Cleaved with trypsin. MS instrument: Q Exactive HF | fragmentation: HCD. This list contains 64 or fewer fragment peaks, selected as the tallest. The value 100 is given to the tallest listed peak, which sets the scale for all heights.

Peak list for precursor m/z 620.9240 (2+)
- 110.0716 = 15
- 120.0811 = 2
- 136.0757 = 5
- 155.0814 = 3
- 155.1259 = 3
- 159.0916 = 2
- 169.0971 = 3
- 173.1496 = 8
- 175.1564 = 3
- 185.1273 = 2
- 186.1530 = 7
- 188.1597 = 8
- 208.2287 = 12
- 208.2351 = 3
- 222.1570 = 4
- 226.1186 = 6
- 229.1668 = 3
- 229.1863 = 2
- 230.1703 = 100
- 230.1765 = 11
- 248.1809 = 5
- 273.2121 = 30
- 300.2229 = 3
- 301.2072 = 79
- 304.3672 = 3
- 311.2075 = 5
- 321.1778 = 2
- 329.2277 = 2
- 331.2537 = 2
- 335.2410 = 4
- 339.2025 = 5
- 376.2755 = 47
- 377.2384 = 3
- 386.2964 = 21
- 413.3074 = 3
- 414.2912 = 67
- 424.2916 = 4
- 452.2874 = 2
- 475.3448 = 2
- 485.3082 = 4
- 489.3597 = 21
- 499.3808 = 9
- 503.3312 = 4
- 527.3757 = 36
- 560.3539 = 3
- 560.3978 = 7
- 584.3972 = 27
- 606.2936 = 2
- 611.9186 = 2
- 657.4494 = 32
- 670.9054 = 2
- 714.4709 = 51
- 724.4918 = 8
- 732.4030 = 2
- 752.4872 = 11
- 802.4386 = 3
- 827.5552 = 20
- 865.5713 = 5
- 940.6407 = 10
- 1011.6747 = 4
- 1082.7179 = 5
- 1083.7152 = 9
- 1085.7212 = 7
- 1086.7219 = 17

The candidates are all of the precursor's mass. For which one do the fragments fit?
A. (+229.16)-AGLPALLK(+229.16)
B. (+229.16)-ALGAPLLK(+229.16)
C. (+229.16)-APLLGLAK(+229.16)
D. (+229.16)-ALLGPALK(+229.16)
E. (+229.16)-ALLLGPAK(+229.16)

The answer is (+229.16)-ALLGPALK(+229.16), option D.

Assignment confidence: 99%
Ions assigned: intact tag at 230.1703; b1+ at 301.2072; b2+ at 414.2912; y5+ at 714.4709; y1+ at 376.2755; b3+ at 527.3757; y4+ at 657.4494; a1+ at 273.2121; b4+ at 584.3972; y2+ at 489.3597; a2+ at 386.2964; y6+ at 827.5552; b6+ at 752.4872; y7+ at 940.6407; a3+ at 499.3808; a6+ at 724.4918; y3+ at 560.3978; int GPA at 226.1186; int LGPA at 339.2025; b7+ at 865.5713; int GP at 155.0814; int PA at 169.0971; p-H2O++ at 611.9186; y4++ at 329.2277; int AL at 185.1273